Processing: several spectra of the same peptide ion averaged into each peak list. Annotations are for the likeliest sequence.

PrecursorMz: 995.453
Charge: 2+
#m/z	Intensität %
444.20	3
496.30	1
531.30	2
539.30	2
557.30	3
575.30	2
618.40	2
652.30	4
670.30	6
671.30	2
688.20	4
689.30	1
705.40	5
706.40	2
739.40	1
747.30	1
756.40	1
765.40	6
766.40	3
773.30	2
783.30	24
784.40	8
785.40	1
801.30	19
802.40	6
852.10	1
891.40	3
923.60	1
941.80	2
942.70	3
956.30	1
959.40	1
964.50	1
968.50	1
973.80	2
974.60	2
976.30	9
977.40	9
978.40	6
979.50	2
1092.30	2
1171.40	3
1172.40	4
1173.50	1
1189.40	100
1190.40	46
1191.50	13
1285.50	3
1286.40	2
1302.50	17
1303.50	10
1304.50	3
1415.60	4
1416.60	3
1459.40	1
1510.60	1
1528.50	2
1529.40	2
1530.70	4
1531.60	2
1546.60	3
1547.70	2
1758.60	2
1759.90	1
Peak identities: 444.20: y4 | 531.30: y5 +S | 705.40: y7 +SS | 891.40: y9 +GE | 1189.40: y12 +PNS | 1302.50: y13 +L | 1415.60: y14 +L | 1530.70: y15 +D | 801.30: b8 | 1546.60: b16 | 1171.40: y12-H2O | 1172.40: y12-NH3 | 557.30: b6-H2O | 670.30: b7-H2O | 783.30: b8-H2O | 671.30: b7-H2O isotope | 706.40: y7 isotope | 784.40: b8-H2O isotope | 802.40: b8 isotope | 1173.50: y12-NH3 isotope | 1190.40: y12 isotope | 1303.50: y13 isotope | 1416.60: y14 isotope | 1531.60: y15 isotope | 1547.70: b16 isotope
What it could be:
1. TGETADLLPNSGESSSPDGR (0.99)
PTMs: none
Bonds covered: 8 of 19

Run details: Sample source (organism): Rattus norvegicus. Precursors were fragmented using CID. Expect fragment mass errors of up to 0.5 m/z.